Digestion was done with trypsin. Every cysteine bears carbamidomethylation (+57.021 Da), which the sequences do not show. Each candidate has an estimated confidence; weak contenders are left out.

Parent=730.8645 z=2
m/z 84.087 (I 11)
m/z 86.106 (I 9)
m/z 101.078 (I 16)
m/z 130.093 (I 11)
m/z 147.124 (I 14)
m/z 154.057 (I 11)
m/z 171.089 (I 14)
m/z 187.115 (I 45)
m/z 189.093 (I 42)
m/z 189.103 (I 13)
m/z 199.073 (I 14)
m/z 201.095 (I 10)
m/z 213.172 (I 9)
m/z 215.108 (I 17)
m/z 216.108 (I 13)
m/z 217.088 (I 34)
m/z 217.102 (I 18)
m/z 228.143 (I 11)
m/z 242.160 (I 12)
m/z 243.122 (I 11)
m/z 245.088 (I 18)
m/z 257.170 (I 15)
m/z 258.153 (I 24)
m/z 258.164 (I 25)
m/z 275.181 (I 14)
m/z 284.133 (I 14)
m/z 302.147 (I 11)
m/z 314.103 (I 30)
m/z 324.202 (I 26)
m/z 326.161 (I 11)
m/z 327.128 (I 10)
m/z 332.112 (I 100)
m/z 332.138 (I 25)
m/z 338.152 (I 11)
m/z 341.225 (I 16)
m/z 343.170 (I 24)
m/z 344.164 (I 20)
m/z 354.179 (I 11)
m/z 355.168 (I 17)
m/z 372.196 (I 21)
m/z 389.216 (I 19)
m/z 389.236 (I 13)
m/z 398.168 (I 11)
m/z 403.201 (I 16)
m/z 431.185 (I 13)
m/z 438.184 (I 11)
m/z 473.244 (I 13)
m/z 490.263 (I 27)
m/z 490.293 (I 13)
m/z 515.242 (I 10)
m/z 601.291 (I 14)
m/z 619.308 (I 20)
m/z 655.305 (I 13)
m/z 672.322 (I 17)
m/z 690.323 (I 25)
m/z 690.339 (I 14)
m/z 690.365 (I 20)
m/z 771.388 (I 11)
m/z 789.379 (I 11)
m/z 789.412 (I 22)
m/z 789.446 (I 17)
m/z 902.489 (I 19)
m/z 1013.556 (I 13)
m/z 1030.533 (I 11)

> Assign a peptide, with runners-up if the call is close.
{"SEDVQLVAETNQK": "99%"}

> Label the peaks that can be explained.
b(2)-H2O 199.073 | b(3)-H2O 314.103 | b(3) 332.112 | y(3) 389.216 | b(4) 431.185 | y(4)-NH3 473.244 | y(4) 490.263 | y(5)-H2O 601.291 | y(5) 619.308 | b(6)-NH3 655.305 | b(6) 672.322 | y(6) 690.339 | b(7) 771.388 | y(7) 789.412 | y(8) 902.489 | y(9) 1030.533

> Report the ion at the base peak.
The signal at m/z 332.112 corresponds to b(3), namely the first 3 residues (SED), charge 1+.

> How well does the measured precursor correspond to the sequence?
We calculate m/z 730.8650, so the error is -0.7 ppm.

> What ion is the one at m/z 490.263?
The signal at m/z 490.263 corresponds to y(4), namely the last 4 residues (TNQK), charge 1+.

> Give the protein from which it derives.
Protein disulfide-isomerase DsbK (dsbK, A0A2T6PAP8, Helicobacter pylori), residues 98 to 110; number of other genes with the same peptide: 6.